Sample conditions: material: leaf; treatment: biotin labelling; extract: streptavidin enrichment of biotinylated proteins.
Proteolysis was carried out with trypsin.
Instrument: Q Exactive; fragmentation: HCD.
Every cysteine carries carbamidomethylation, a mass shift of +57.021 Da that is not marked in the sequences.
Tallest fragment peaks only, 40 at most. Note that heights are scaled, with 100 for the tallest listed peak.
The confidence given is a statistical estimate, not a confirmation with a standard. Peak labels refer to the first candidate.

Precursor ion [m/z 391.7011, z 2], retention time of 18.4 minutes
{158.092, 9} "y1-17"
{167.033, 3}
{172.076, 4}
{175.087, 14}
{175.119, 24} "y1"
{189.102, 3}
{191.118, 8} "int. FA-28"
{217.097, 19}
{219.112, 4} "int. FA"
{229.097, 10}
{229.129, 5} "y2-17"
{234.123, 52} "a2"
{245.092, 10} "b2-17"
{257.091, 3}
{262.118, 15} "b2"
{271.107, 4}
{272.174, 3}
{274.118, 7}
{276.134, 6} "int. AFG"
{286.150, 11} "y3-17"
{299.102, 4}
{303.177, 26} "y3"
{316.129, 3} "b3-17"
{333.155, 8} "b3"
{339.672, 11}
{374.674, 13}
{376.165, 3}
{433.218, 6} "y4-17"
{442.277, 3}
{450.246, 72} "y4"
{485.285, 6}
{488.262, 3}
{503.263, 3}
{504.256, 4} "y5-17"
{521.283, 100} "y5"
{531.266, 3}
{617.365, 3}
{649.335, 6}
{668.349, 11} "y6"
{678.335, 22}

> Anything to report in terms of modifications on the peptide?
The answer is no.

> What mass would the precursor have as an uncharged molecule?
With 1.00728 as the proton mass, (m/z − 1.00728) × 2 = 781.388 Da.

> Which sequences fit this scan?
#1 NFAFGAR, 99%

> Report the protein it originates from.
E1 ubiquitin-activating enzyme (LOC104249942, A0A1U7Z1K3, Nicotiana sylvestris), residues 411 to 417 (not unique: other genes encoding it, 3).

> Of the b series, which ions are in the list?
b2 and b3.

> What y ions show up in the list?
y1, y3, y4, y5 and y6.

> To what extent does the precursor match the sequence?
Referenced to the computed m/z of 391.7008, the error is +0.7 ppm.